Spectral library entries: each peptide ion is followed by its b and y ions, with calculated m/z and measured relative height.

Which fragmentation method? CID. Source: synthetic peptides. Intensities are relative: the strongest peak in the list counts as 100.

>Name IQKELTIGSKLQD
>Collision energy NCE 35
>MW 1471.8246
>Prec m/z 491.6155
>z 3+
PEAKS
    mz 242.150 abund 10 [b2]
    mz 306.689 abund 4 [b5^2]
    mz 324.172 abund 4 [y6^2]
    mz 357.213 abund 10 [b6^2]
    mz 370.245 abund 3 [b3]
    mz 375.187 abund 8 [y3]
    mz 380.714 abund 23 [y7^2]
    mz 413.755 abund 26 [b7^2]
    mz 431.237 abund 12 [y8^2]
    mz 442.266 abund 8 [b8^2]
    mz 499.287 abund 4 [b4]
    mz 503.282 abund 4 [y4]
    mz 549.830 abund 6 [b10^2]
    mz 552.301 abund 3 [y10^2]
    mz 590.314 abund 21 [y5]
    mz 606.372 abund 8 [b11^2]
    mz 612.372 abund 17 [b5]
    mz 616.348 abund 35 [y11^2]
    mz 647.336 abund 100 [y6]
    mz 670.401 abund 36 [b12^2]
    mz 680.378 abund 30 [y12^2]
    mz 713.419 abund 29 [b6]
    mz 760.420 abund 14 [y7]
    mz 826.503 abund 3 [b7]

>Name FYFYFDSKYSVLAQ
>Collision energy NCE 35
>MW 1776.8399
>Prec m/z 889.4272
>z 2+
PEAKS
    mz 311.139 abund 7 [b2]
    mz 331.198 abund 21 [y3]
    mz 430.266 abund 6 [y4]
    mz 458.207 abund 9 [b3]
    mz 517.298 abund 12 [y5]
    mz 579.295 abund 1 [y10^2]
    mz 621.271 abund 8 [b4]
    mz 631.282 abund 4 [b9^2]
    mz 660.827 abund 4 [y11^2]
    mz 674.798 abund 3 [b10^2]
    mz 680.361 abund 11 [y6]
    mz 724.332 abund 7 [b11^2]
    mz 734.361 abund 20 [y12^2]
    mz 768.339 abund 19 [b5]
    mz 780.874 abund 40 [b12^2]
    mz 808.456 abund 23 [y7]
    mz 815.893 abund 12 [y13^2]
    mz 816.393 abund 100 [b13^2]
    mz 895.488 abund 4 [y8]
    mz 970.398 abund 8 [b7]
    mz 1010.515 abund 22 [y9]
    mz 1098.493 abund 15 [b8]
    mz 1157.584 abund 19 [y10]
    mz 1261.556 abund 14 [b9]
    mz 1320.647 abund 9 [y11]
    mz 1348.589 abund 15 [b10]
    mz 1447.657 abund 54 [b11]
    mz 1467.715 abund 4 [y12]
    mz 1560.741 abund 41 [b12]
    mz 1631.778 abund 33 [b13]

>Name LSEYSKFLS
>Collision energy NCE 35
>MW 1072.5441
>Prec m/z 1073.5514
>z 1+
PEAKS
    mz 493.229 abund 4 [b4]
    mz 494.297 abund 5 [y4]
    mz 580.261 abund 6 [b5]
    mz 581.329 abund 5 [y5]
    mz 708.356 abund 16 [b6]
    mz 744.393 abund 4 [y6]
    mz 855.425 abund 59 [b7]
    mz 873.435 abund 2 [y7]
    mz 968.509 abund 100 [b8]

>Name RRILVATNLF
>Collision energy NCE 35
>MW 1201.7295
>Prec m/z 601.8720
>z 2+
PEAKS
    mz 279.170 abund 10 [y2]
    mz 313.210 abund 8 [b2]
    mz 319.727 abund 3 [b5^2]
    mz 355.245 abund 7 [b6^2]
    mz 393.213 abund 3 [y3]
    mz 405.769 abund 11 [b7^2]
    mz 426.294 abund 3 [b3]
    mz 462.791 abund 100 [b8^2]
    mz 494.261 abund 5 [y4]
    mz 519.333 abund 59 [b9^2]
    mz 523.821 abund 5 [y9^2]
    mz 539.378 abund 5 [b4]
    mz 565.298 abund 7 [y5]
    mz 638.446 abund 7 [b5]
    mz 664.366 abund 4 [y6]
    mz 709.483 abund 30 [b6]
    mz 777.451 abund 1 [y7]
    mz 810.531 abund 7 [b7]
    mz 890.535 abund 5 [y8]
    mz 924.574 abund 11 [b8]
    mz 1037.658 abund 11 [b9]
    mz 1046.636 abund 1 [y9]